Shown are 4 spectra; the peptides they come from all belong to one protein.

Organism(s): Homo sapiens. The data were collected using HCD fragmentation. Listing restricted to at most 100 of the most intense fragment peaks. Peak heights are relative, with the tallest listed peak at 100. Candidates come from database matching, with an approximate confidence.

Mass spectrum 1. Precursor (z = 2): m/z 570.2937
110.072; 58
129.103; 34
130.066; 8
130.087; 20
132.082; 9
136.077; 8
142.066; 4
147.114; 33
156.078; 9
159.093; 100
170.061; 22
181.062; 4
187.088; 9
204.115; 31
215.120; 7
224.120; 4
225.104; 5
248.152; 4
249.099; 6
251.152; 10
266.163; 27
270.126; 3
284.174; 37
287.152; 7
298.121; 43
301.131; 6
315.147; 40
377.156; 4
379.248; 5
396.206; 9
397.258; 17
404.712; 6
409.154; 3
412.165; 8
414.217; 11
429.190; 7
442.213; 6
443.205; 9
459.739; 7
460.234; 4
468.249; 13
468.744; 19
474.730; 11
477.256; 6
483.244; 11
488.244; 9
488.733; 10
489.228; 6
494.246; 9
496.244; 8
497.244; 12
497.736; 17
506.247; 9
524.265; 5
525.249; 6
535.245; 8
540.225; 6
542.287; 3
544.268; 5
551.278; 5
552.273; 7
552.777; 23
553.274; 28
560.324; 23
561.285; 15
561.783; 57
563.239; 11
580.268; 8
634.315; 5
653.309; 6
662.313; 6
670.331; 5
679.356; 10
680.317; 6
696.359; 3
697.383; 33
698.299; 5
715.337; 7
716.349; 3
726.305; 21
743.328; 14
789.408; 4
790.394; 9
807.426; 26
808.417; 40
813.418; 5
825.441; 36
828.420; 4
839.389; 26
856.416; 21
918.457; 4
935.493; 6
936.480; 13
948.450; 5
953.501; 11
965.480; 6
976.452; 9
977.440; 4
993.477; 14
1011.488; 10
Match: WQQHYLHK (99%)
Peak identities: 110.072 -> imm H | 129.103 -> y1-H2O | 130.087 -> y1-NH3 | 136.077 -> imm Y | 147.114 -> y1 | 159.093 -> imm W | 251.152 -> int(LH) | 266.163 -> y2-H2O | 284.174 -> y2 | 287.152 -> a2 | 298.121 -> b2-NH3 | 301.131 -> int(HY) | 315.147 -> b2 | 379.248 -> y3-H2O | 397.258 -> y3 | 404.712 -> y6-NH3++ | 414.217 -> int(HYL) | 429.190 -> int(QHY) | 443.205 -> b3 | 468.744 -> y7-NH3++ | 477.256 -> y7++ | 488.733 -> b7-NH3++ | 497.244 -> b7++ | 551.278 -> int(HYLH) | 552.273 -> a4 | 560.324 -> y4 | 561.285 -> prec-H2O++ | 561.783 -> prec-NH3++ | 563.239 -> b4-NH3 | 580.268 -> b4 | 697.383 -> y5 | 715.337 -> a5 | 726.305 -> b5-NH3 | 743.328 -> b5 | 808.417 -> y6-NH3 | 825.441 -> y6 | 828.420 -> a6 | 839.389 -> b6-NH3 | 856.416 -> b6 | 936.480 -> y7-NH3 | 953.501 -> y7 | 965.480 -> a7 | 976.452 -> b7-NH3 | 993.477 -> b7

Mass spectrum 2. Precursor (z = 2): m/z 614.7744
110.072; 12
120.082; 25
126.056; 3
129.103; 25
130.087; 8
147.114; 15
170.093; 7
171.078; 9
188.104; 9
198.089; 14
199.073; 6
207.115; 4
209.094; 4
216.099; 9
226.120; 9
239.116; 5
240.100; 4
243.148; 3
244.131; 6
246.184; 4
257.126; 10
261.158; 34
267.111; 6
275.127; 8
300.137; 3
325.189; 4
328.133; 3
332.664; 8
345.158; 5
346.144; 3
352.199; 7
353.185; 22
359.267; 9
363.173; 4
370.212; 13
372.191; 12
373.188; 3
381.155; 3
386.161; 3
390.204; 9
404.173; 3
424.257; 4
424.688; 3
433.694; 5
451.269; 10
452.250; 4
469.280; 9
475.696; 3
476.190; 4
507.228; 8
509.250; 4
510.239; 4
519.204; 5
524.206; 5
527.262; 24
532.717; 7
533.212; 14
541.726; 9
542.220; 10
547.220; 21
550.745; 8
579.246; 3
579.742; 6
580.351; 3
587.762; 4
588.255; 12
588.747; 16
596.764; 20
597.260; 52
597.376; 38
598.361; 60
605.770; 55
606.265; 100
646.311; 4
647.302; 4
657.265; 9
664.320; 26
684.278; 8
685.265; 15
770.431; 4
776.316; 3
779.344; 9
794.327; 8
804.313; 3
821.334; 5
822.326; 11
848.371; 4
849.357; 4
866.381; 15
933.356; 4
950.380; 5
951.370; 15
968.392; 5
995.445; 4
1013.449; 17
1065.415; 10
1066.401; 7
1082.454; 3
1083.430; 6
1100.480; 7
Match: QSFSDHHENK (99%)
Peak identities: 110.072 -> imm H | 120.082 -> imm F | 129.103 -> y1-H2O | 130.087 -> y1-NH3 | 147.114 -> y1 | 188.104 -> a2 | 198.089 -> b2-H2O | 199.073 -> b2-NH3 | 216.099 -> b2 | 239.116 -> int(HE-CO) | 243.148 -> y2-H2O | 244.131 -> y2-NH3 | 261.158 -> y2 | 267.111 -> int(HE) | 275.127 -> int(HH) | 332.664 -> y5++ | 345.158 -> b3-H2O | 346.144 -> b3-NH3 | 372.191 -> y3-H2O | 381.155 -> int(HEN) | 386.161 -> int(HHE-H2O) | 390.204 -> y3 | 404.173 -> int(HHE) | 424.688 -> y7-H2O++ | 433.694 -> y7++ | 475.696 -> b8-H2O++ | 476.190 -> b8-NH3++ | 507.228 -> y8++ | 509.250 -> y4-H2O | 510.239 -> y4-NH3 | 527.262 -> y4 | 532.717 -> b9-H2O++ | 533.212 -> b9-NH3++ | 541.726 -> b9++ | 547.220 -> b5-H2O | 550.745 -> y9++ | 605.770 -> prec-H2O++ | 606.265 -> prec-NH3++ | 646.311 -> y5-H2O | 664.320 -> y5 | 684.278 -> b6-H2O | 685.265 -> b6-NH3 | 779.344 -> y6 | 821.334 -> b7-H2O | 822.326 -> b7-NH3 | 848.371 -> y7-H2O | 849.357 -> y7-NH3 | 866.381 -> y7 | 950.380 -> b8-H2O | 951.370 -> b8-NH3 | 968.392 -> b8 | 995.445 -> y8-H2O | 1013.449 -> y8 | 1065.415 -> b9-NH3 | 1100.480 -> y9

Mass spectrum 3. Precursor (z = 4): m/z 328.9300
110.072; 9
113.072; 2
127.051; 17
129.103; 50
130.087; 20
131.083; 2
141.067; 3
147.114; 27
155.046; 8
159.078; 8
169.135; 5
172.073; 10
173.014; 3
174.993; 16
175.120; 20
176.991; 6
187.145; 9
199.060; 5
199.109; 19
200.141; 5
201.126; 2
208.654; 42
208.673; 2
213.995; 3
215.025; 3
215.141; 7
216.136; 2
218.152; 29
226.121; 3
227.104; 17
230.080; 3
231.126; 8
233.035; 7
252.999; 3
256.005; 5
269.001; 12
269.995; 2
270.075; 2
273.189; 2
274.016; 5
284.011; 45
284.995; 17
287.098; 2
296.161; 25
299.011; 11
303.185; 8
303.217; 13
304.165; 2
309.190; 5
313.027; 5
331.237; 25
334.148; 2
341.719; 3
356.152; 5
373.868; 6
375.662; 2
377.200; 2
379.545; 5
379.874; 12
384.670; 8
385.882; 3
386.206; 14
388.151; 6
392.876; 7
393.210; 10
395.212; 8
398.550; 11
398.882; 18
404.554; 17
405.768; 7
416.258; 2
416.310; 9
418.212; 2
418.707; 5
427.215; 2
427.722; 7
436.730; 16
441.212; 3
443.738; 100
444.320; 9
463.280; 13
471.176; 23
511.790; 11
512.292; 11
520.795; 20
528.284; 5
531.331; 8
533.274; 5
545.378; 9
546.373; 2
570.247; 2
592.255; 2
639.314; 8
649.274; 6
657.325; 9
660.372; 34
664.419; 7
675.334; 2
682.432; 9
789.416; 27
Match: TGNDDKHTLLAK (99%)
Peak identities: 110.072 -> imm H | 129.103 -> y1-H2O | 130.087 -> y1-NH3 | 131.083 -> a2 | 141.067 -> b2-H2O | 147.114 -> y1 | 159.078 -> b2 | 200.141 -> y2-H2O | 201.126 -> y2-NH3 | 218.152 -> y2 | 273.189 -> y5++ | 287.098 -> int(GND) | 309.190 -> y8+++ | 331.237 -> y3 | 341.719 -> y6++ | 375.662 -> b7-H2O++ | 384.670 -> b7++ | 388.151 -> b4 | 404.554 -> y11+++ | 405.768 -> y7++ | 444.320 -> y4 | 463.280 -> y8++ | 511.790 -> y9-H2O++ | 512.292 -> y9-H2O++ isotope | 520.795 -> y9++ | 664.419 -> y6-H2O | 682.432 -> y6

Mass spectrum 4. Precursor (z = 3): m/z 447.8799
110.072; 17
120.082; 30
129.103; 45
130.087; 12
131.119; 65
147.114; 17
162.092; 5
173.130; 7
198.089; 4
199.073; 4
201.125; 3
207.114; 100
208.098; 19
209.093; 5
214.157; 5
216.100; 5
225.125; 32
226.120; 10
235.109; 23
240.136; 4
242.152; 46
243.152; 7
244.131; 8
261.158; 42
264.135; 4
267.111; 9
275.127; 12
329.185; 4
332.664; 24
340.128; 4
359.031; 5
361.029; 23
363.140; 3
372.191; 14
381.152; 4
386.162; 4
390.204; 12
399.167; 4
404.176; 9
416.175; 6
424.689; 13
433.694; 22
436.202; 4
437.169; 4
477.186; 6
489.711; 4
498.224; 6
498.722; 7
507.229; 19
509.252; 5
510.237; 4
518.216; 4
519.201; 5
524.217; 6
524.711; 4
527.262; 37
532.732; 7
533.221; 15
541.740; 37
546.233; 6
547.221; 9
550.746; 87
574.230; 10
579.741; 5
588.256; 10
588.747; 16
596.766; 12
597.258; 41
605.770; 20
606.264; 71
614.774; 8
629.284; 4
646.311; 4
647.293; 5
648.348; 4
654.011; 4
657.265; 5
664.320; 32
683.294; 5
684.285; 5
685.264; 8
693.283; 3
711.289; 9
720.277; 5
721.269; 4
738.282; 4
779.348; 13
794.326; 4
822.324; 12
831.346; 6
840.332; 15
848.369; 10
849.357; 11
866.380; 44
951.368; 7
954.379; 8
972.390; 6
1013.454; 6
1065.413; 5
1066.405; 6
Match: LQSFSDHHENK (99%)
Peak identities: 110.072 -> imm H | 120.082 -> imm F | 129.103 -> y1-H2O | 130.087 -> y1-NH3 | 147.114 -> y1 | 198.089 -> int(QS-H2O) | 207.114 -> int(SF-CO) | 214.157 -> a2 | 216.100 -> int(QS) | 225.125 -> b2-NH3 | 235.109 -> int(SF) | 242.152 -> b2 | 244.131 -> y2-NH3 | 261.158 -> y2 | 264.135 -> y4++ | 267.111 -> int(HE) | 275.127 -> int(HH) | 329.185 -> b3 | 332.664 -> y5++ | 340.128 -> int(SDH) | 372.191 -> y3-H2O | 381.152 -> int(HEN) | 390.204 -> y3 | 424.689 -> y7-H2O++ | 433.694 -> y7++ | 437.169 -> int(SFSD) | 477.186 -> int(SDHH) | 498.224 -> y8-H2O++ | 498.722 -> y8-H2O++ isotope | 507.229 -> y8++ | 509.252 -> y4-H2O | 510.237 -> y4-NH3 | 518.216 -> int(HHEN) | 519.201 -> int(DHHE) | 527.262 -> y4 | 532.732 -> b9-NH3++ | 541.740 -> y9-H2O++ | 550.746 -> y9++ | 605.770 -> y10-H2O++ | 606.264 -> y10-NH3++ | 614.774 -> y10++ | 646.311 -> y5-H2O | 647.293 -> y5-NH3 | 664.320 -> y5 | 779.348 -> y6 | 848.369 -> y7-H2O | 849.357 -> y7-NH3 | 866.380 -> y7 | 1013.454 -> y8

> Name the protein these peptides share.
Short transient receptor potential channel 4-associated protein (TRPC4AP, Q8TEL6).

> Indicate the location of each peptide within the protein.
TGNDDKHTLLAK (258-269), LQSFSDHHENK (462-472), QSFSDHHENK (463-472), WQQHYLHK (736-743).

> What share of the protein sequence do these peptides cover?
31 of 797 residues; coverage 4%.